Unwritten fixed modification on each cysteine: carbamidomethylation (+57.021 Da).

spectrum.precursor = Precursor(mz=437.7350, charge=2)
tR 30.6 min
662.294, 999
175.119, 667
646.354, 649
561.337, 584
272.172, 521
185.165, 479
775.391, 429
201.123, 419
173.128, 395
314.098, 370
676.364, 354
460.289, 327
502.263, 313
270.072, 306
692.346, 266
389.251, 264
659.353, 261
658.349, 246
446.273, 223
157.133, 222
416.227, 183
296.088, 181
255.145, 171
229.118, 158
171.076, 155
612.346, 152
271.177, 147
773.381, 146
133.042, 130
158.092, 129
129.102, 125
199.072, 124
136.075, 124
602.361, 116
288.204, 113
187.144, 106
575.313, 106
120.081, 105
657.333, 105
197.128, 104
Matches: {"VEAETGIR": "98%"}
Mods: none
Precursor mass error: -0.2 ppm
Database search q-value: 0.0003
What each peak is:
mz,ion
158.09,y1-NH3
175.12,y1
201.12,a2
229.12,b2
271.18,y2-NH3
288.20,y2
446.27,y4
575.31,y5
646.35,y6
775.39,y7

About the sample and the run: Material from Mycobacterium tuberculosis H37Rv was analysed. Enzyme used for proteolysis: trypsin. Data acquired on Orbitrap Eclipse.